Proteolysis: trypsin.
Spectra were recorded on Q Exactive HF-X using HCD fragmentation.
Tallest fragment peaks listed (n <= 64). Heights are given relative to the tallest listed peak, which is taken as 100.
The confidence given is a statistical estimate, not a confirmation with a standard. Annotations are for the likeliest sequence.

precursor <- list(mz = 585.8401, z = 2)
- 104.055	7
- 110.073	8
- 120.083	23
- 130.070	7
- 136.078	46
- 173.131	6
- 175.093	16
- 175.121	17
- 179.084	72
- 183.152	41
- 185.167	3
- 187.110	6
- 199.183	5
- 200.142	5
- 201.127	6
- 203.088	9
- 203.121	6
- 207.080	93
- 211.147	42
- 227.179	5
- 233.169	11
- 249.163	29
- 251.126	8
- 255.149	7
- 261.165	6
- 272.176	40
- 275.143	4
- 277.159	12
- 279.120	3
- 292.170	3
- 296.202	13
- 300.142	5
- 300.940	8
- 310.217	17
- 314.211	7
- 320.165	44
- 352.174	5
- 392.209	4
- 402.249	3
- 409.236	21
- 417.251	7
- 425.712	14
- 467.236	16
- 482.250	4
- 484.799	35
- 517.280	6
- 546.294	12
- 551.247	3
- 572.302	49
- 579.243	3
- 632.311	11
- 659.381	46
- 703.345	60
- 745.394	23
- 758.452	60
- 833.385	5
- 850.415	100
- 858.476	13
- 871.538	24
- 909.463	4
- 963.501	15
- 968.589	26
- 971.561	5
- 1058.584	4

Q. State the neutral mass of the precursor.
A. 1169.666 Da, which is the difference m/z − 1.00728 multiplied by 2.

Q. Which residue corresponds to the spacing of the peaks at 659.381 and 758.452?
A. The observed gap, 99.071, agrees with the residue mass of valine (V), 99.068.

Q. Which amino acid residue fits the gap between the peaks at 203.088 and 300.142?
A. The separation is 97.054, consistent with proline (P) at residue mass 97.053.

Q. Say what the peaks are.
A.
* 175.121 = y1 +R
* 417.251 = y3 +LE
* 546.294 = y4 +E
* 659.381 = y5 +L
* 758.452 = y6 +V
* 871.538 = y7 +L
* 968.589 = y8 +P
* 484.799 = y8(2+)
* 203.088 = b2 +MA
* 300.142 = b3 +P
* 175.093 = a2
* 310.217 = int PLV
* 104.055 = M immonium

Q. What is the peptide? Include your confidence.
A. MAPLVLELER
ID confidence: 99%
Looks chimeric with: LSLLIDDINR (2+, m/z 586.35): b2 201.127, b3 314.211, y3 402.249, y4 517.280, y5 632.311, y6 745.394, y7 858.476, y8 971.561